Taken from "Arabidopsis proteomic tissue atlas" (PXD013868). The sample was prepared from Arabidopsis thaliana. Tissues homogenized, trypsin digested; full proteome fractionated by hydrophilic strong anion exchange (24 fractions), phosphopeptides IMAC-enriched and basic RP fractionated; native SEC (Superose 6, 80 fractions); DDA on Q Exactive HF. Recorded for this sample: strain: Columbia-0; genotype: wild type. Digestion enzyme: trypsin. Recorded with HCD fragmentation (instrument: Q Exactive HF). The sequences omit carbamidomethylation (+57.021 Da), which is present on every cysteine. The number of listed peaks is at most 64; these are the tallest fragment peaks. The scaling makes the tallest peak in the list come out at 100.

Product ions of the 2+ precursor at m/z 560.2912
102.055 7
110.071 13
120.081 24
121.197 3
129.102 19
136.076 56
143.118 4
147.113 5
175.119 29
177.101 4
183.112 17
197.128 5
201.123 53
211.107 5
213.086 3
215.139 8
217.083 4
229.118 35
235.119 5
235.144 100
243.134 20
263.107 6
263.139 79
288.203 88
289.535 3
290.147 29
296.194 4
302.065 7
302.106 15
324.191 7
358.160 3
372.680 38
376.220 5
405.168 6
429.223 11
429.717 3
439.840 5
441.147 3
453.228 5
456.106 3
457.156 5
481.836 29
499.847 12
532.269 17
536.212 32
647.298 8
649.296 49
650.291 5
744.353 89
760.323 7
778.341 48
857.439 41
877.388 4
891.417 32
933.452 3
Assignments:
102.055: imm. E
136.076: imm. Y
175.119: y1
201.123: N[Deamidated]L-CO internal
213.086: PD internal
229.118: N[Deamidated]L internal
235.144: a2
263.139: b2
288.203: y2
358.160: EN[Deamidated]L internal
372.680: y6²⁺
376.220: b3
429.223: y7²⁺
457.156: PDEN[Deamidated] internal
532.269: y4
647.298: y5
744.353: y6
857.439: y7
Proposed peptide: YVLPDEN[Deamidated]LR [0.90]
Formula: C50H78N12O17
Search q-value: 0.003
Precursor neutral mass: 1118.568 Da
Residues whose order the peaks leave open: Y1-V2, E6-N7